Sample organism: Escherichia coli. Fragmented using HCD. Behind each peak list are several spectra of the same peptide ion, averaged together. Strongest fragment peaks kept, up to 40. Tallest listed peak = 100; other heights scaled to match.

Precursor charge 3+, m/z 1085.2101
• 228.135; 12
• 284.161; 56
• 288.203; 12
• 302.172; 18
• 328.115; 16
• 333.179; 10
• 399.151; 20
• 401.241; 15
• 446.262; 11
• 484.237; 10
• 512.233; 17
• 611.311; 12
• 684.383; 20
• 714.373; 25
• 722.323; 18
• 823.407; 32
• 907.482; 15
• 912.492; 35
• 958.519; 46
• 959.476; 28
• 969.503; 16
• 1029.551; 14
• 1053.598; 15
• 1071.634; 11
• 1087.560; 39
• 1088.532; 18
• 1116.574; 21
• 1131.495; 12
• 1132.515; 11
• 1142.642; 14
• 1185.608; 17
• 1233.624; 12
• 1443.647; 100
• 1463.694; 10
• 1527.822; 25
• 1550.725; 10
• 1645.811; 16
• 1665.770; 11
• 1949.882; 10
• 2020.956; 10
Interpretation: NLIEGIAAAM(ox)HFRSEDDPQAQELAALIADK (prob. 0.55)
Peak labels: y3 +ADK at 333.179 | y4 +I at 446.262 | y11 at 1142.642 | y13²⁺ +PQ at 684.383 | b2 +NL at 228.135 | y10-H2O at 1053.598